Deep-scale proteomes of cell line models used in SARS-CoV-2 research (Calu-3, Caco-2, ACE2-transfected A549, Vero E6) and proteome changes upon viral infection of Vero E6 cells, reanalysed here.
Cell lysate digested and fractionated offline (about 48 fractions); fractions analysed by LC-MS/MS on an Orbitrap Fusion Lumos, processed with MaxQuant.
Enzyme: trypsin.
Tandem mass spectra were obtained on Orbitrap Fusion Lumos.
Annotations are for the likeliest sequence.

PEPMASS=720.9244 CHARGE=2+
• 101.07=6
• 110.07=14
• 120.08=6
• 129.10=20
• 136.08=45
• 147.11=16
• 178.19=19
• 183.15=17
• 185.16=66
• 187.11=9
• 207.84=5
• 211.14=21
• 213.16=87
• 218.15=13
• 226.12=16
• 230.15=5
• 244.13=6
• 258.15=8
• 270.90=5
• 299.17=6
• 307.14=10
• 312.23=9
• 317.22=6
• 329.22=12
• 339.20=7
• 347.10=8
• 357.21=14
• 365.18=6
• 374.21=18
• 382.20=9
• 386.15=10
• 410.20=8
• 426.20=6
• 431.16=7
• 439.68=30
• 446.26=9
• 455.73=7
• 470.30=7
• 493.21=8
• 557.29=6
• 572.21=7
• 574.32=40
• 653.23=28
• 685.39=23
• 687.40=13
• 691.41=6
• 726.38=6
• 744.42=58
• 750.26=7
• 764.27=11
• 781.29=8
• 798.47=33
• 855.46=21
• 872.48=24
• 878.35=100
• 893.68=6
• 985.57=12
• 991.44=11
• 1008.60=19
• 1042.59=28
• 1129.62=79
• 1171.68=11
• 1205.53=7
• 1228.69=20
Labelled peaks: 101.07 (imm(Q)) | 129.10 (y1-H2O) | 147.11 (y1) | 185.16 (a2) | 187.11 (int. VS) | 213.16 (b2) | 218.15 (y2) | 226.12 (int. VSG-H2O) | 244.13 (int. VSG) | 258.15 (int. SGL) | 299.17 (int. GLQ) | 312.23 (b3) | 317.22 (y3) | 357.21 (int. LVSG) | 446.26 (y4) | 557.29 (y6-NH3) | 574.32 (y6) | 687.40 (y7) | 744.42 (y8) | 855.46 (y9-NH3) | 872.48 (y9) | 985.57 (y10) | 1042.59 (y11) | 1129.62 (y12) | 1228.69 (y13)
Candidate: VLVSGLQGLGAEVAK
Reliability: 99%
Competing matches: none found
Chemical formula: C64H113N17O20 | Bond coverage: 12 of 14 | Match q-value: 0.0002
Looks chimeric with: LKAGDTVIPLYIPQC(+57.02)GEC(+57.02)K, 3+, precursor 721.37. Ions: 307.14 (y2) | 493.21 (y4) | 653.23 (y5) | 685.39 (b7) | 781.29 (y6) | 798.47 (b8) | 878.35 (y7) | 991.44 (y8) | 1008.60 (b10)